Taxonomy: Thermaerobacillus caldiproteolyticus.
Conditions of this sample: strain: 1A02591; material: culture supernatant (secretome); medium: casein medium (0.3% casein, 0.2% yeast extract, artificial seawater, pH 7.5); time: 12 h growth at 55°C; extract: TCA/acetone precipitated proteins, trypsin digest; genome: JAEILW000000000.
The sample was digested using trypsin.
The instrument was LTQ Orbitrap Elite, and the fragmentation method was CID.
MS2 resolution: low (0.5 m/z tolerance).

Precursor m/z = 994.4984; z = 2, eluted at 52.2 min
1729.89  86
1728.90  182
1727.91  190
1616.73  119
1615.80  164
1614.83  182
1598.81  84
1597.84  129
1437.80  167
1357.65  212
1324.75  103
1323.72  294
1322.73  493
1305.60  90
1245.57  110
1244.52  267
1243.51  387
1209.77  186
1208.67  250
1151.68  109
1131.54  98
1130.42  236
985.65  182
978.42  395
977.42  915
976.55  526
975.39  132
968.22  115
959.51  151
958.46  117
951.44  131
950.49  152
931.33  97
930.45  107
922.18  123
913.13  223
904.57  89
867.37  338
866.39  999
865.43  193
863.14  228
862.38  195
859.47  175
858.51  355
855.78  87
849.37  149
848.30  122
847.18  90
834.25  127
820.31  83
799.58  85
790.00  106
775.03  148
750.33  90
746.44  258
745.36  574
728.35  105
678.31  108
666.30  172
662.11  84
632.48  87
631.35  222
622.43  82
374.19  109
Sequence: YTGTQDNGGVHINSGIINK
Estimated confidence: very strong
Mods: none
Precursor mass error: +3.2 ppm
Protein: Neutral metalloproteinase (HNR31_000623, A0A7V9Z4I5)
Measured neutral mass: 1986.982 Da
Order taken from the database: G3-Q5, G9-H11, S14-I16, N18-K19
Peak identities: y3 at 374.19; b12^2 at 622.43; y6 at 631.35; y6 13C at 632.48; y13^2 at 662.11; b6 at 666.30; y7-17 at 728.35; y7 at 745.36; y7 13C at 746.44; b8-17 at 820.31; y8 at 858.51; y8 13C at 859.47; y17^2 at 862.38; a9 at 866.39; y18^2 at 913.13; b10-18 at 975.39; prec-18^2 at 985.65; b11 at 1130.42; b11 13C at 1131.54; y11 at 1151.68; y12 at 1208.67; y12 13C at 1209.77; b12 at 1243.51; b12 13C at 1244.52; y13 at 1322.73; y13 13C at 1323.72; b13 at 1357.65; y14 at 1437.80; b16 at 1614.83; b16 13C at 1615.80; b17 at 1727.91; b17 13C at 1728.90